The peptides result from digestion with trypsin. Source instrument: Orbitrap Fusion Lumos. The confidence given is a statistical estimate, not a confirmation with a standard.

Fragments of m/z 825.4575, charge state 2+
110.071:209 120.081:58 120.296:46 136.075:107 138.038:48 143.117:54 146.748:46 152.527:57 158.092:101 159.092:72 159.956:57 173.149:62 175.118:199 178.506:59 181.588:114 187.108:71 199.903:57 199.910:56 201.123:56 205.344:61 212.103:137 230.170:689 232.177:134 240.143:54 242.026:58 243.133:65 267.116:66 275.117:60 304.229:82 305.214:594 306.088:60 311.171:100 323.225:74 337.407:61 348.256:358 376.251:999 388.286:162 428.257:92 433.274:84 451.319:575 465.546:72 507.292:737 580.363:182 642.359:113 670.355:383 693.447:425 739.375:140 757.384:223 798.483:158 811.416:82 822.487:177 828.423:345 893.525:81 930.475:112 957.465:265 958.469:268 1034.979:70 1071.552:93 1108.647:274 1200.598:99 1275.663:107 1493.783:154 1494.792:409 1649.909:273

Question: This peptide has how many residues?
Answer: A total of 9 residues.

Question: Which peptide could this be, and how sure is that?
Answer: {"[+304.2071]-AMYSAELEK[+304.2071]": "confident"}

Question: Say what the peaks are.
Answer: y1 451.319, y2 580.363, y3 693.447, y4 822.487, y5 893.525, b1 376.251, b2 507.292, b3 670.355, b4 757.384, b5 828.423, b6 957.465, b4-H2O 739.375, a1 348.256, a3 642.359, parent 1649.909, internal-EL 243.133, imm(Y) 136.075, whole tag 305.214, b6 13C 958.469

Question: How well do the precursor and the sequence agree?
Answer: With a calculated m/z of 825.4568, the error comes to +0.8 ppm.

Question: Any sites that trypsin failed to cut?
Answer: Missed sites: 0.

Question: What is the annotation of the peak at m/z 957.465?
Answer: The m/z 957.465 peak is b6, meaning the first 6 residues (AMYSAE), charge 1+.

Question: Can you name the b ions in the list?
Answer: b1, b2, b3, b4, b5 and b6.